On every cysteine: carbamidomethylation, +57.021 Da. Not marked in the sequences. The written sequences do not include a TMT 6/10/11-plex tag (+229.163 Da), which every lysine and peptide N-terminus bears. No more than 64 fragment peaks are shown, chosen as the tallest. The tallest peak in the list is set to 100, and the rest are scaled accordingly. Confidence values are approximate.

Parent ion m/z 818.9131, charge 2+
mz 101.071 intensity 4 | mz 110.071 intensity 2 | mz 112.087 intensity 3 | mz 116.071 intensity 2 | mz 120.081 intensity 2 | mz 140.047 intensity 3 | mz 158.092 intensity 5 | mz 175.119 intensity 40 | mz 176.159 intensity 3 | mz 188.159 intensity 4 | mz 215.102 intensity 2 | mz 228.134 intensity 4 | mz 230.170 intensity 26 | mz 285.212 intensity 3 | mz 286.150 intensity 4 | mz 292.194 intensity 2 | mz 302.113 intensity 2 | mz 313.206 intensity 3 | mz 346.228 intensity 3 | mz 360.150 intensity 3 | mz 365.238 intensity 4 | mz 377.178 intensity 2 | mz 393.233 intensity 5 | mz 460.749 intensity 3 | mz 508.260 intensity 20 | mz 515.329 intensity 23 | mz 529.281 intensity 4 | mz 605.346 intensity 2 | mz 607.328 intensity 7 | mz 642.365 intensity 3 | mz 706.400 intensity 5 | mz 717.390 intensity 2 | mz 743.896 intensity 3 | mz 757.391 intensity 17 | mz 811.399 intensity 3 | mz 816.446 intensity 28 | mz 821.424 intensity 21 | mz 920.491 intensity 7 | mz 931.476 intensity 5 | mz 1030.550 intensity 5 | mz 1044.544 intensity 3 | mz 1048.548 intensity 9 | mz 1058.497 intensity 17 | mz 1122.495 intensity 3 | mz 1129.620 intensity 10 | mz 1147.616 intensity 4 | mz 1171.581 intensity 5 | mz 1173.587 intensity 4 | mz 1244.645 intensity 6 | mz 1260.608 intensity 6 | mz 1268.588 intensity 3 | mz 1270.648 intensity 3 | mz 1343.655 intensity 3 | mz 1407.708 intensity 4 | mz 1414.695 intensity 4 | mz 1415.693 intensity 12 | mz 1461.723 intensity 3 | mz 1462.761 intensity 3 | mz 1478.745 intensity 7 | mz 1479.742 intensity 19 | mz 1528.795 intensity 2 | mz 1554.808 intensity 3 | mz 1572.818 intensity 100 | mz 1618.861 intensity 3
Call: M[Oxidation]SELDWDLVQR
Conf.: near certain, 99%
Competing matches: n/a
Modified residues: oxidation on M1
Elemental formula: C68[13C]4H114N17[15N]O23S
Theoretical neutral mass: 1635.8129 Da
Mass error: -0.8 ppm
Intensity explained: 32%
Bonds covered: 5 of 10
Protein: Peroxisomal multifunctional enzyme type 2 (NEMVEDRAFT_v1g217427, A7STV7)
Species: Nematostella vectensis
Measured neutral mass: 1635.812 Da
Peak labels: y1 = 175.119; y4 = 515.329; y8 = 1044.544; y9 = 1173.587; y10 = 1260.608; b7 = 1122.495; y1-NH3 = 158.092; y2-NH3 = 286.150; b3-CH4SO = 529.281; b4-CH4SO = 642.365; b5-CH4SO = 757.391; b7-CH4SO = 1058.497; b8-CH4SO = 1171.581; b9-CH4SO = 1270.648; Imm-Q = 101.071; Imm-R-NH3 = 112.087; tag ion = 230.170

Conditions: Organism of origin: Nematostella vectensis. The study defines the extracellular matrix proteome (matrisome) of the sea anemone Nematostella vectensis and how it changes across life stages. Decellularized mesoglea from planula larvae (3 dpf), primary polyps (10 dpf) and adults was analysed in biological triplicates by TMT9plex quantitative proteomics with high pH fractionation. Conditions of this sample: material: decellularized mesoglea (extracellular matrix). Cleaved with trypsin. The measurements were made on Q Exactive.